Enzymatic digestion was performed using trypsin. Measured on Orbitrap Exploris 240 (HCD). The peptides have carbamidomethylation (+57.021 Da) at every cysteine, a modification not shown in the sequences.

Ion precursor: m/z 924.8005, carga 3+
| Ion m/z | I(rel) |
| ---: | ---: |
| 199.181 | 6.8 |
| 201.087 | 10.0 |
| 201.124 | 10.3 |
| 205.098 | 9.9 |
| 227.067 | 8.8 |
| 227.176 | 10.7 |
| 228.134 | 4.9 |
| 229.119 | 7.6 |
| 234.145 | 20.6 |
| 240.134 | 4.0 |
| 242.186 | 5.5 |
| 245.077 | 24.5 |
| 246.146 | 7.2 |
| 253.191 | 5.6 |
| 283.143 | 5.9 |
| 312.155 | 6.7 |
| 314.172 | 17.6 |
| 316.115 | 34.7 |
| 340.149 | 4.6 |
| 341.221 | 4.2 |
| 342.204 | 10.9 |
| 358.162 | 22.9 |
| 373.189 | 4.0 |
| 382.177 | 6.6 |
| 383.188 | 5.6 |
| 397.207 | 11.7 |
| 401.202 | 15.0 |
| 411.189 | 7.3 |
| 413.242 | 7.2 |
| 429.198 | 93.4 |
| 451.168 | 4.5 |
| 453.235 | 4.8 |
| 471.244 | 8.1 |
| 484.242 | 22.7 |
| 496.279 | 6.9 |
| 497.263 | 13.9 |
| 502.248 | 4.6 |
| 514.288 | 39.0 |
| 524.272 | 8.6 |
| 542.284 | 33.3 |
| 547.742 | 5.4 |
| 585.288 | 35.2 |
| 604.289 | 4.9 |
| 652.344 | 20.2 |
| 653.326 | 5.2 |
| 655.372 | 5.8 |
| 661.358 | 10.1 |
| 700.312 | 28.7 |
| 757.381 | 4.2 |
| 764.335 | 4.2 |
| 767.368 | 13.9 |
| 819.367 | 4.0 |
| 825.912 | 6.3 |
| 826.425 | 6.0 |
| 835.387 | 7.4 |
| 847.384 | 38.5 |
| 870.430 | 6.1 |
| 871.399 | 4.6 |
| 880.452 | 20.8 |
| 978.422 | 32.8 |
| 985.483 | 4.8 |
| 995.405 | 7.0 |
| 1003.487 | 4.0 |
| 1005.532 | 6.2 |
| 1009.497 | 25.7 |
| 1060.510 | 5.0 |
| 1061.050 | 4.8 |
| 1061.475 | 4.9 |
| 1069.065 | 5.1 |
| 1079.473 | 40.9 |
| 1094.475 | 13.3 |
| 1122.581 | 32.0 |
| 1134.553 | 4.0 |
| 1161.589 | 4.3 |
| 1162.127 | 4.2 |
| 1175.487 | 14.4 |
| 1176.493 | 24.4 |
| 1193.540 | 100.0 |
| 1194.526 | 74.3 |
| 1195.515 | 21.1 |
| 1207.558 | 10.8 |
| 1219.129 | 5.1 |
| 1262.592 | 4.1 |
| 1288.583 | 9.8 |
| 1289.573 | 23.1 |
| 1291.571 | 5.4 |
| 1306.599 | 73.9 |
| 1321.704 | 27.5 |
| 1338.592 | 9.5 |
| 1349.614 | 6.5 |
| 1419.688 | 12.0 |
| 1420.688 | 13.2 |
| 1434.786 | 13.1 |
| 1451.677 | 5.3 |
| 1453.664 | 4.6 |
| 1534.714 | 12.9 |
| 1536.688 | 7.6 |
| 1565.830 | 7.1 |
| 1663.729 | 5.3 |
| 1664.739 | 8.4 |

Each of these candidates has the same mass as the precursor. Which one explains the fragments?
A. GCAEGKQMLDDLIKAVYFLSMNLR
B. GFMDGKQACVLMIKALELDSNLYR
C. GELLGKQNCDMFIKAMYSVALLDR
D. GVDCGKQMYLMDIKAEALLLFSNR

Option B, GFMDGKQACVLMIKALELDSNLYR. b and y ions with a match: 0 for A, 25 for B, 1 for C and 0 for D.

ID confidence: 99%
Identified fragments: 205.098 = b2; 451.168 = b4; 547.742 = b10 2+; 604.289 = b11 2+; 652.344 = y5; 661.358 = y11 2+; 764.335 = b7; 767.368 = y6; 825.912 = b15 2+; 835.387 = b8; 880.452 = y7; 995.405 = b9; 1009.497 = y8; 1061.050 = b19 2+; 1069.065 = y18 2+; 1094.475 = b10; 1122.581 = y9; 1161.589 = b21 2+; 1207.558 = b11; 1219.129 = y21 2+; 1321.704 = y11; 1338.592 = b12; 1434.786 = y12; 1451.677 = b13; 1565.830 = y13